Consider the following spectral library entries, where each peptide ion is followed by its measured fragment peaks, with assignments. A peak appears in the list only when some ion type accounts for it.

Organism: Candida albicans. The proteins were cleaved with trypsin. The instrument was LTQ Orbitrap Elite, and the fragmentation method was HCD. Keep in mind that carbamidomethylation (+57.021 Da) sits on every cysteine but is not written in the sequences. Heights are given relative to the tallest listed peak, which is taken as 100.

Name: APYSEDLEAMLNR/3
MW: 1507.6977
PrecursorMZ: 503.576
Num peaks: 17
102.06 100 Imm-E
104.05 50 Imm-M
136.08 52 Imm-Y
141.10 22 a2
158.09 14 y1-NH3
169.10 29 b2
175.12 57 y1
272.14 29 y2-NH3
289.16 37 y2
348.16 13 internal PYS
402.25 99 y3
533.29 66 y4
592.23 28 internal PYSED
604.33 94 y5
663.27 50 b6
715.36 15 y6-H2O
733.37 29 y6
Assignment confidence: 0.99

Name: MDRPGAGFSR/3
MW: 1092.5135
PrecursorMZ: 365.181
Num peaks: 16
104.05 64 Imm-M
112.09 17 Imm-R-NH3
120.08 100 Imm-F
158.09 21 y1-NH3
175.12 92 y1
245.13 13 y2-NH3
262.15 26 y2
346.18 17 y7^2+
409.22 10 y3
415.72 10 y8-NH3^2+
424.23 50 y8^2+
466.24 27 y4
481.75 83 y9^2+
557.25 7 b5
594.30 20 y6
691.36 44 y7
Assignment confidence: 0.99

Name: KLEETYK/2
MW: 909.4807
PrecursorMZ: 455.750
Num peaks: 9
102.06 13 Imm-E
129.10 100 y1-H2O
130.09 33 y1-NH3
136.08 36 Imm-Y
147.11 40 y1
310.18 15 y2
411.23 11 y3
540.27 7 y4
782.40 35 y6
Assignment confidence: 0.99

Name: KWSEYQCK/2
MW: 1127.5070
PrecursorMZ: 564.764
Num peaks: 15
101.11 9 a1
129.10 100 y1-H2O
130.09 18 y1-NH3
133.04 7 Imm-C(cam)
136.08 78 Imm-Y
147.11 21 y1
159.09 22 Imm-W
298.16 12 b2-NH3
307.15 32 y2
418.18 10 y3-NH3
435.21 7 y3
598.27 11 y4
727.32 8 y5
814.34 30 y6
1000.42 18 y7
Assignment confidence: 0.99

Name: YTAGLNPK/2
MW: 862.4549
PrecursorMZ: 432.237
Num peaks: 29
129.10 7 y1-H2O
130.09 3 y1-NH3
136.08 100 Imm-Y
143.12 2 internal GL-CO
145.10 4 internal TA-CO
147.11 7 y1
155.08 2 internal TA-H2O
171.11 2 internal GL
173.09 2 internal TA
226.16 7 y2-H2O
228.14 2 internal LN
230.12 3 internal TAG
237.12 26 a2
242.15 2 internal AGL
244.17 38 y2
247.11 8 b2-H2O
265.12 5 b2
285.16 3 internal GLN
318.15 1 b3-H2O
341.18 6 y3-NH3
343.20 1 internal TAGL
356.20 3 internal AGLN
358.21 9 y3
471.30 2 y4
528.32 12 y5
582.33 1 y6-NH3
599.35 27 y6
682.39 1 y7-H2O
700.40 14 y7
Assignment confidence: 0.99

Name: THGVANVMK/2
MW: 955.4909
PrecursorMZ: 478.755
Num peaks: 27
104.05 54 Imm-M
110.07 70 Imm-H
129.10 98 y1-H2O
130.09 54 y1-NH3
147.11 67 y1
157.10 10 internal GV
158.09 7 internal AN-CO
167.09 50 internal HG-CO
186.09 13 internal AN
195.09 68 internal HG
211.12 22 a2
221.11 11 b2-H2O
239.12 100 b2
278.15 39 y2
285.16 12 internal VAN
296.14 25 b3
342.18 18 internal GVAN
395.21 19 b4
428.23 43 y8^2+
466.24 13 b5
491.27 8 y4
562.30 14 y5
563.26 8 b6-NH3
580.29 47 b6
651.36 8 a7
679.35 30 b7
718.40 70 y7
Assignment confidence: 0.99